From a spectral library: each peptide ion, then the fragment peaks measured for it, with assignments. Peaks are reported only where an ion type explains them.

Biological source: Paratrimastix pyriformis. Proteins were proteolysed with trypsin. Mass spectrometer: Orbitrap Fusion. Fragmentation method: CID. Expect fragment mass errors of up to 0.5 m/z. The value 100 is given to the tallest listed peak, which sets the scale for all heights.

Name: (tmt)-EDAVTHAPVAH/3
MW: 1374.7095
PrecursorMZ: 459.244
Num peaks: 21
156.09 27 y1
209.13 7 y2-H2O
227.13 9 y2
316.34 24 y6^2
366.87 21 y7^2
423.21 37 y4
424.20 8 y4 isotope
432.90 32 b6-H2O^2
441.82 50 b6^2
451.78 30 y9^2
453.23 33 parent-H2O^3
474.21 24 b2
477.30 66 b7^2
494.20 27 y5
545.21 10 b3
575.39 30 b9^2
601.94 7 b10-H2O^2
610.90 100 b10^2
631.33 11 y6
644.26 20 b4
745.35 21 b5
Match confidence: firm, 99%

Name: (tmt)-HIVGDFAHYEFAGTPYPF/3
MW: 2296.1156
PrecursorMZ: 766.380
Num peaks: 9
263.14 19 y2
523.24 8 y4
524.20 2 y4 isotope
681.55 3 y6
711.64 4 b17^3
837.89 3 b13^2
888.30 28 b14^2
1008.96 4 b16-H2O^2
1018.48 100 b16^2
Match confidence: firm, 99%